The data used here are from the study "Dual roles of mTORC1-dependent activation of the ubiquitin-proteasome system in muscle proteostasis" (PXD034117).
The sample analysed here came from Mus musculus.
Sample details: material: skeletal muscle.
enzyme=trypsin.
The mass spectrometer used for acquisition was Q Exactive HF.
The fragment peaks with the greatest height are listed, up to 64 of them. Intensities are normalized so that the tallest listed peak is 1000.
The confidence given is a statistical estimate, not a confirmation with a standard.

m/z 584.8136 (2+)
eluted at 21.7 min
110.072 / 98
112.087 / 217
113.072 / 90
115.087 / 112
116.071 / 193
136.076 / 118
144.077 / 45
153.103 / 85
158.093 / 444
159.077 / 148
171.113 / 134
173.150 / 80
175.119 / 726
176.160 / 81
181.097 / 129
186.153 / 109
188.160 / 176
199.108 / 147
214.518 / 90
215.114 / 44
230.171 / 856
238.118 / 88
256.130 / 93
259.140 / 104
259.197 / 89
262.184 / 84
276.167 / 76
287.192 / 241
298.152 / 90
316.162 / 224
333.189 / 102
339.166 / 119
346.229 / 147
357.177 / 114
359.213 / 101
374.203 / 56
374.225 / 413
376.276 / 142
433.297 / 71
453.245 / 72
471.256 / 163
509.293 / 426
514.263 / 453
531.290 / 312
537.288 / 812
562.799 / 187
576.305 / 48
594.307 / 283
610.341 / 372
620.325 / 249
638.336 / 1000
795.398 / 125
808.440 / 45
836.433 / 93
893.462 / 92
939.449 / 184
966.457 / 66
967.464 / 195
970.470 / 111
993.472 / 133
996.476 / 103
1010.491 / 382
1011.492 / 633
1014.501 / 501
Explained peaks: 112.09: imm(R-NH3), 136.08: imm(Y), 158.09: y1-NH3, 159.08: internal-TG, 171.11: internal-TP-CO, 175.12: y1, 181.10: internal-TP-H2O, 199.11: internal-TP, 230.17: whole tag, 238.12: internal-PTG-H2O, 256.13: internal-PTG, 259.14: y2-NH3, 259.20: a1, 276.17: y2, 287.19: b1, 316.16: y3-NH3, 333.19: y3, 346.23: a2, 357.18: internal-TPTG, 374.23: b2, 509.29: a3, 514.26: y5-NH3, 531.29: y5, 537.29: b3, 610.34: a4, 620.33: b4-H2O, 638.34: b4, 795.40: y7, 808.44: a6, 836.43: b6, 893.46: b7
Proposed sequence: [TMT6plex]-GSYTPTGTR - firm
Modifications: a TMT 6/10/11-plex tag on the N-terminus
Precursor error: +3.4 ppm
Explained intensity: 64%
Cleavages seen: 7 of 8
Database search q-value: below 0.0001
Protein's organism: Mus musculus
Precursor neutral mass: 1167.613 Da
Order not shown by the fragments: P5-T6